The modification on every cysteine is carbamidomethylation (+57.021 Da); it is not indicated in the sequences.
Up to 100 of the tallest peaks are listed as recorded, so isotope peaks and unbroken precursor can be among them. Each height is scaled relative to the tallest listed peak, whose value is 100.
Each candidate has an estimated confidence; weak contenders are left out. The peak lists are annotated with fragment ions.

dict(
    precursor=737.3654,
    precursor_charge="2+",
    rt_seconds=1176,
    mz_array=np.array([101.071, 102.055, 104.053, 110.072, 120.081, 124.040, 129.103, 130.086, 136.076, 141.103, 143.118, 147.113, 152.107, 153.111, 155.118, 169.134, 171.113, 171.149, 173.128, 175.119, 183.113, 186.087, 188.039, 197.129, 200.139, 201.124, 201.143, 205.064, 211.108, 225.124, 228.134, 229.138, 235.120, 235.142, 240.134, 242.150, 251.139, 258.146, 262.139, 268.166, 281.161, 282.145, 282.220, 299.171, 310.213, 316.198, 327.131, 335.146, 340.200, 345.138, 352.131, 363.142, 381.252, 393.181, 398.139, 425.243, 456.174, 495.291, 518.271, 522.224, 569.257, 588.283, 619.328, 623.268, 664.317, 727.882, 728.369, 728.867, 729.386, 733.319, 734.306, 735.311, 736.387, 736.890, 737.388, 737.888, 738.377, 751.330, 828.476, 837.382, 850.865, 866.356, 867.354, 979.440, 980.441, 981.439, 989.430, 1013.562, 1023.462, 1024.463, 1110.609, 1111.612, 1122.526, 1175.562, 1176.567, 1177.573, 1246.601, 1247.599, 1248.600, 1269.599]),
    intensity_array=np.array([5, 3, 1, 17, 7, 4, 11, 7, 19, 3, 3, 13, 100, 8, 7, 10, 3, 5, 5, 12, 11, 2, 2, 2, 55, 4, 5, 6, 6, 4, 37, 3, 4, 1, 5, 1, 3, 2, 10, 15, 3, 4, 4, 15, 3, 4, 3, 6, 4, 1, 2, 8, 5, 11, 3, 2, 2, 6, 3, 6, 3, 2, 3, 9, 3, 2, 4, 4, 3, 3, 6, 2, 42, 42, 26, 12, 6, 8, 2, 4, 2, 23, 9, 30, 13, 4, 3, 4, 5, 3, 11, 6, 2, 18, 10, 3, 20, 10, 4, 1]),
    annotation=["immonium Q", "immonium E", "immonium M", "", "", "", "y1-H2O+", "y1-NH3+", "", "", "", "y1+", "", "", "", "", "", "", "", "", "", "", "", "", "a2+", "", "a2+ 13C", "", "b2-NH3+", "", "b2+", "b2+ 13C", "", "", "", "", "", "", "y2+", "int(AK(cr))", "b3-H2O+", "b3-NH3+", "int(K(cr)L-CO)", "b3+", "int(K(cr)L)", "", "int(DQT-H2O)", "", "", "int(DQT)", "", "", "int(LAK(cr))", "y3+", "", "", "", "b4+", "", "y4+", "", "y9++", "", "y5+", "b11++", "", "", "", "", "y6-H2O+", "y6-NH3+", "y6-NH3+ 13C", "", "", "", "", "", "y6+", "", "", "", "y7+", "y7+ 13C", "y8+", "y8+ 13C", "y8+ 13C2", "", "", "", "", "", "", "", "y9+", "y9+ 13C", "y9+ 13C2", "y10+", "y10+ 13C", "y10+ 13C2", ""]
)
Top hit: NLAK(cr)LDQTEMDK
Est. probability: 99%
Elemental formula: C62H104N16O23S
Precursor error: -1.3 ppm
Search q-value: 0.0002
Protein's organism: Escherichia coli
Residues the ladder does not order: N1-L2

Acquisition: In terms of species, the sample is from Escherichia coli. Conditions of this sample: material: whole-cell protein; genotype: wild type; extract: crotonyl-lysine peptide enrichment. Peptides were produced with trypsin as the protease. Spectra were recorded on Q Exactive using HCD fragmentation.